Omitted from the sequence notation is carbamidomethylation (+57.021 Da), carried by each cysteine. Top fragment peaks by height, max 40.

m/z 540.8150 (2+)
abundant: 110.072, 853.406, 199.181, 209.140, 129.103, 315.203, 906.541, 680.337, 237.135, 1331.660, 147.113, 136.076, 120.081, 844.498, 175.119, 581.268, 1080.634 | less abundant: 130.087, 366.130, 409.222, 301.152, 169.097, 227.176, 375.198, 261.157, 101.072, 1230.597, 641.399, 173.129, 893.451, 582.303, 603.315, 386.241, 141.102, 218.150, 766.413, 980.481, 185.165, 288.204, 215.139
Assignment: HVTLMLAPAK
Certainty: almost certain, 99%
Also possible: -
PTMs: none
Elemental formula: C49H85N13O12S
Protein: Leucine-rich repeat protein (LRRP) (Tb10.61.2060, Q388E2)
Position in protein: 176-185
Taxon: Trypanosoma brucei
Neutral mass: 1079.615 Da
Matched peaks:
147.113 y1
218.150 y2
315.203 y3
386.241 y4
844.498 y8
237.135 b2
582.303 b5
129.103 y1-H2O
130.087 y1-NH3
209.140 a2
110.072 Imm-H

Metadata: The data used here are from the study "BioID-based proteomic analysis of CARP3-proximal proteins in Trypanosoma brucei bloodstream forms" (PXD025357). In terms of species, the sample is from Trypanosoma brucei. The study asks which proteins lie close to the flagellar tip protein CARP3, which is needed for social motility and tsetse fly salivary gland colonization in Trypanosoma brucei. Digestion was done with trypsin. The mass spectrometer used for acquisition was Q Exactive. Where isotope peaks gave a fragment's charge, it was converted to its singly charged m/z.